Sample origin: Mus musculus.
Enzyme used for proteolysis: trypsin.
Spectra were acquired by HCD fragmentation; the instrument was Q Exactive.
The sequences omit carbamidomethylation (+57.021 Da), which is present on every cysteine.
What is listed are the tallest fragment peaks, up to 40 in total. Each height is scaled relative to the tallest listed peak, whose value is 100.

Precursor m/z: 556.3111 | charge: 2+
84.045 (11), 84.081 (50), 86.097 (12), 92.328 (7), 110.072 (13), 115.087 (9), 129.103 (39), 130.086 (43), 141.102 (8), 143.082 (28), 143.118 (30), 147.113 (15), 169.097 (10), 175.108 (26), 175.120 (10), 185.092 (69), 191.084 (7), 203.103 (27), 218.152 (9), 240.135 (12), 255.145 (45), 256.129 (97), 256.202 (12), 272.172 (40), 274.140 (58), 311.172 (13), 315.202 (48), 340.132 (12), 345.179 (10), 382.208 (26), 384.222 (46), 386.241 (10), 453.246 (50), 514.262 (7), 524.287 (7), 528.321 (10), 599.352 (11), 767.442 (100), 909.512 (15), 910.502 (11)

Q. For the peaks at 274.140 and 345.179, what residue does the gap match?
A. The spacing comes out at 71.039. That corresponds to alanine (A), residue mass 71.037.

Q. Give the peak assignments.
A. [(147.113, "y1"), (218.152, "y2"), (315.202, "y3"), (386.241, "y4"), (528.321, "y6"), (599.352, "y7"), (767.442, "y9"), (384.222, "y9 2+"), (909.512, "y11"), (203.103, "b2"), (274.140, "b3"), (345.179, "b4"), (129.103, "y1-H2O"), (130.086, "y1-NH3"), (185.092, "b2-H2O"), (256.129, "b3-H2O"), (175.108, "a2"), (115.087, "AA-CO internal"), (141.102, "AP-CO internal"), (143.082, "AA internal"), (169.097, "AP internal"), (240.135, "AAP internal"), (311.172, "AAPA internal"), (382.208, "PAAAA internal"), (453.246, "PAAAAA internal"), (84.081, "K-NH3 immonium")]

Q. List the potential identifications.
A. TTAAPAAAAAPAK
Probability correct: 99%